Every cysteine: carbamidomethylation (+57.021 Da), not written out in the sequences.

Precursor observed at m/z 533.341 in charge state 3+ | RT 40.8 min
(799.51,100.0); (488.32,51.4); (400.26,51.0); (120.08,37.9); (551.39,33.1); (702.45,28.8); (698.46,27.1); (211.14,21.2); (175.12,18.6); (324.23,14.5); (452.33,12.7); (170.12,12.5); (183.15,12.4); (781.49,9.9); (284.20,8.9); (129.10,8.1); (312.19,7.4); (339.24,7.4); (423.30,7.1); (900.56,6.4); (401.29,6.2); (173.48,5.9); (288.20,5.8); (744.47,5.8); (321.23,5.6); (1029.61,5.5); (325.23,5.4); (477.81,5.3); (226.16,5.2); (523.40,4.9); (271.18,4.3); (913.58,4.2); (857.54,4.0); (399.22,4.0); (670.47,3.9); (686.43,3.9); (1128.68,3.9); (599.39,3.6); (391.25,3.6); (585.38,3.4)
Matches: {"KPLIVFTPK(+86.04)SLLR": "90%"}
Calculated monoisotopic mass: 1596.9967 Da; Backbone bonds with an ion: 11 of 12; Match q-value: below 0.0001; Neutral mass: 1597.001 Da
Matched peaks: 799.51 b7, 488.32 y4, 400.26 b7 2+, 120.08 immonium F, 551.39 b5, 702.45 y5, 698.46 b6, 211.14 internal PL, 175.12 y1, 324.23 internal PLI, 452.33 b4, 183.15 internal PL-CO, 781.49 b7-H2O, 284.20 internal PK(+86.04)-CO, 312.19 internal PK(+86.04), 339.24 b3, 423.30 internal PLIV, 900.56 y7, 401.29 y3, 288.20 y2, 321.23 b3-H2O, 1029.61 y8-H2O, 226.16 b2, 523.40 a5, 271.18 y2-NH3, 399.22 internal PK(+86.04)S, 670.47 a6, 1128.68 y9-H2O, 391.25 b7-H2O 2+

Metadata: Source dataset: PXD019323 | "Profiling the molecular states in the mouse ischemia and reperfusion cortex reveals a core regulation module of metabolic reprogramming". The biological source of the sample is Mus musculus. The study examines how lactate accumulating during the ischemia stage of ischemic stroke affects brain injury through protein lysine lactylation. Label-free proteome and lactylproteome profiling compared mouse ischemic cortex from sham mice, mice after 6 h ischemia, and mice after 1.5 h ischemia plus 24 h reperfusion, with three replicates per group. Cleavage enzyme: trypsin. The fragmentation method was HCD, and the measurements were made on Q Exactive Plus.